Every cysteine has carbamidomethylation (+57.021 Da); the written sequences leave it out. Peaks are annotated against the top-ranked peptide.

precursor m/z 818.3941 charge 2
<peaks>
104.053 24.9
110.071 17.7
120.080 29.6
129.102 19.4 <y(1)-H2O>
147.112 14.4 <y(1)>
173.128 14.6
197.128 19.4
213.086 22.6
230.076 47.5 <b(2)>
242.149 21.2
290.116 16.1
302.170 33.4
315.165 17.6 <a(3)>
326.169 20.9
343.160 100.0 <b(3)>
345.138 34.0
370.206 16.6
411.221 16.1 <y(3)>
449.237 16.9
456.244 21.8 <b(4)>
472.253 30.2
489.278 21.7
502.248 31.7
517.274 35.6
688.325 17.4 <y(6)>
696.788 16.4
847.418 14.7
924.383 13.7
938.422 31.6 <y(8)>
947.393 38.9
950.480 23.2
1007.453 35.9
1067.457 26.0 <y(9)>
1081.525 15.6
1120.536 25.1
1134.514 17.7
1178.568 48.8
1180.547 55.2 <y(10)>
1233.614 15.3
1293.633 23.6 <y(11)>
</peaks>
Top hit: NDLILESYGGYTYK 99%
Elemental formula: C75H110N16O25 | Intensity explained: 37% | Cleavages seen: 8 of 13 | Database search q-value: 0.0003 | Observed mass: 1634.774 Da

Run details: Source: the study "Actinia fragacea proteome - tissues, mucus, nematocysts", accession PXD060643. Sample source (organism): Actinia fragacea. Sample conditions: extract: SDT buffer protein extract, trypsin digest. Digestion: trypsin. Measured on Q Exactive HF (HCD).